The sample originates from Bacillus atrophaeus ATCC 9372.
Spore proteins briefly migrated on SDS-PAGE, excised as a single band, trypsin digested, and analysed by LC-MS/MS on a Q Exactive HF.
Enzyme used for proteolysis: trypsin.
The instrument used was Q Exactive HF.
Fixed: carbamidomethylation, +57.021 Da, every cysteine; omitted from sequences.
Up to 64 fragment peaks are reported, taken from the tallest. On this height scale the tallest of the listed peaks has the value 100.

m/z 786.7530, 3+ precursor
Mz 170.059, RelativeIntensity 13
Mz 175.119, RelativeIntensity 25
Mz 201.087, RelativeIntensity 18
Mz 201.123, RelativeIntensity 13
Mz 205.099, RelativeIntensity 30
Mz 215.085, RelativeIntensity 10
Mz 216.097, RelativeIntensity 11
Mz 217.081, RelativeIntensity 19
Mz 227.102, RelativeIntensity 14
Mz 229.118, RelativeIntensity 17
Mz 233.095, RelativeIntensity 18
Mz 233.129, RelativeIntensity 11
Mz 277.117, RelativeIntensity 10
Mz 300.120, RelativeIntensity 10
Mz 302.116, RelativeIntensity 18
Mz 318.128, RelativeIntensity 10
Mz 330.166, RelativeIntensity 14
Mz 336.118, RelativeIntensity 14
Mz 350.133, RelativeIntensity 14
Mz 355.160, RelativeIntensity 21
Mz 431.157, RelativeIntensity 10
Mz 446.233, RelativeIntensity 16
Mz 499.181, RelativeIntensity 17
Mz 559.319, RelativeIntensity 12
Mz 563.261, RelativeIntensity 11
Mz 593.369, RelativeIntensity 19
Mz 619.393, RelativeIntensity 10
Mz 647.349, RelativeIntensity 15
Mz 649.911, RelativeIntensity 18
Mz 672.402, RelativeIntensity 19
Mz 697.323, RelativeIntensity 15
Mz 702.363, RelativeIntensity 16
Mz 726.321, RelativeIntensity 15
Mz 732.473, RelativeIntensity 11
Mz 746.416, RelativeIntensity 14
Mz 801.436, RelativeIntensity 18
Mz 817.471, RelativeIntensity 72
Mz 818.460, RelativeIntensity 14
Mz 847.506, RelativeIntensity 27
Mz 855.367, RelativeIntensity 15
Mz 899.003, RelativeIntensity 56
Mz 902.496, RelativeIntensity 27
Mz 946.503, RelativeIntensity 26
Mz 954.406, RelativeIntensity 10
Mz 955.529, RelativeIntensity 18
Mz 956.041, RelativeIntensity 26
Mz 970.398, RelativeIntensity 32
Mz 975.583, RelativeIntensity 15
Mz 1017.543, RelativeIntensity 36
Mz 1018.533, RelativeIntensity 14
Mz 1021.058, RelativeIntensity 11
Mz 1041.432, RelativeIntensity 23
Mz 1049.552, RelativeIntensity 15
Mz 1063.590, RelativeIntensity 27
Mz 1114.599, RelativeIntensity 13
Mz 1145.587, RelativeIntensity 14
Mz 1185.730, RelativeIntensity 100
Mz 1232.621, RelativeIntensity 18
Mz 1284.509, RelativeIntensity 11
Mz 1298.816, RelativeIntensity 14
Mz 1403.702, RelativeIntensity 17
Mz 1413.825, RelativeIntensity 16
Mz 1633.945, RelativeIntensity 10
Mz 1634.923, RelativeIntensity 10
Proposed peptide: MTSELYGYDLPLKDIALIFR
Probability correct: 99%
Mods: none
Molecular formula: C110H172N24O31S
Calculated monoisotopic mass: 2357.2341 Da
Mass error: +1.3 ppm
Share of listed intensity explained: 49%
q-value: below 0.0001
From protein: 6-phosphogluconate dehydrogenase, decarboxylating (BATR1942_18025, A0ABN3ZG45)
Organism: Bacillus atrophaeus
Order not shown by the fragments: M1-T2, S3-E4, G7-Y8, P11-L12, A16-F19
Annotated peaks: {"y10": 1185.73, "y14^2": 817.47, "y15^2": 899.00, "a2": 205.10, "y18^2": 1063.59, "y7": 847.51, "y1": 175.12, "y10^2": 593.37, "int(SE)": 217.08, "b3-H2O": 302.12, "y16^2": 955.53, "y11^2": 649.91, "b2": 233.10, "int(YGYD)": 499.18, "y12": 1413.83, "y8": 975.58, "int(GYD)": 336.12, "int(SEL)": 330.17, "y11": 1298.82, "y6": 732.47, "y14": 1633.95, "int(TSE-H2O)": 300.12, "y5": 619.39, "int(TSE)": 318.13, "b4-H2O": 431.16, "b2-H2O": 215.09}
Further peaks fit a co-eluting peptide: IDLSQAEAVMDLIR (2+), giving b2 229.12, y5 647.35, y6 746.42, y8 946.50, y9 1017.54, y11 1232.62